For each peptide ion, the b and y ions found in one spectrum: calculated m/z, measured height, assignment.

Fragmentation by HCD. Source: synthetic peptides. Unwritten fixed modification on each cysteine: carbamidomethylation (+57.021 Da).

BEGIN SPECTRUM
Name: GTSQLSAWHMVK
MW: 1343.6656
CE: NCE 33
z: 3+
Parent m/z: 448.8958
mass 971.513; h 45; annotation y8
mass 858.429; h 100; annotation y7
mass 771.397; h 45; annotation y6
mass 700.360; h 60; annotation y5
mass 593.805; h 6; annotation y10^2+
mass 574.283; h 4; annotation b6
mass 550.289; h 3; annotation y9^2+
mass 514.281; h 95; annotation y4
mass 486.260; h 34; annotation y8^2+
mass 429.718; h 63; annotation y7^2+
mass 386.202; h 30; annotation y6^2+
mass 377.222; h 55; annotation y3
mass 374.167; h 4; annotation b4
mass 350.684; h 22; annotation y5^2+
mass 257.644; h 16; annotation y4^2+
mass 246.181; h 32; annotation y2
mass 159.076; h 84; annotation b2
mass 147.113; h 81; annotation y1
END SPECTRUM

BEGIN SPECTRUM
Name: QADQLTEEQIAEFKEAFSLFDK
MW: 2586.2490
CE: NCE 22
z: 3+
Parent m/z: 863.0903
mass 1431.715; h 2; annotation y12
mass 1231.636; h 3; annotation y10
mass 1230.102; h 4; annotation y21^2+
mass 1194.584; h 24; annotation y20^2+
mass 1137.070; h 6; annotation y19^2+
mass 1073.041; h 32; annotation y18^2+
mass 1016.499; h 100; annotation y17^2+
mass 965.975; h 31; annotation y16^2+
mass 956.472; h 13; annotation y8
mass 901.454; h 18; annotation y15^2+
mass 836.933; h 9; annotation y14^2+
mass 827.430; h 3; annotation y7
mass 786.363; h 1; annotation b7
mass 772.903; h 7; annotation y13^2+
mass 756.393; h 2; annotation y6
mass 716.361; h 11; annotation y12^2+
mass 680.843; h 10; annotation y11^2+
mass 657.320; h 2; annotation b6
mass 616.322; h 8; annotation y10^2+
mass 609.324; h 2; annotation y5
mass 556.273; h 9; annotation b5
mass 542.787; h 2; annotation y9^2+
mass 443.188; h 6; annotation b4
mass 409.208; h 2; annotation y3
mass 315.130; h 12; annotation b3
mass 262.140; h 2; annotation y2
mass 200.103; h 15; annotation b2
mass 147.113; h 3; annotation y1
END SPECTRUM

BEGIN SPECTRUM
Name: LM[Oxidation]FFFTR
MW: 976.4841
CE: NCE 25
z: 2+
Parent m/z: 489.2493
mass 864.407; h 14; annotation y6
mass 717.372; h 100; annotation y5
mass 570.303; h 20; annotation y4
mass 432.707; h 11; annotation y6^2+
mass 423.235; h 11; annotation y3
mass 408.195; h 6; annotation b3
mass 276.167; h 2; annotation y2
mass 261.127; h 27; annotation b2
mass 175.119; h 4; annotation y1
END SPECTRUM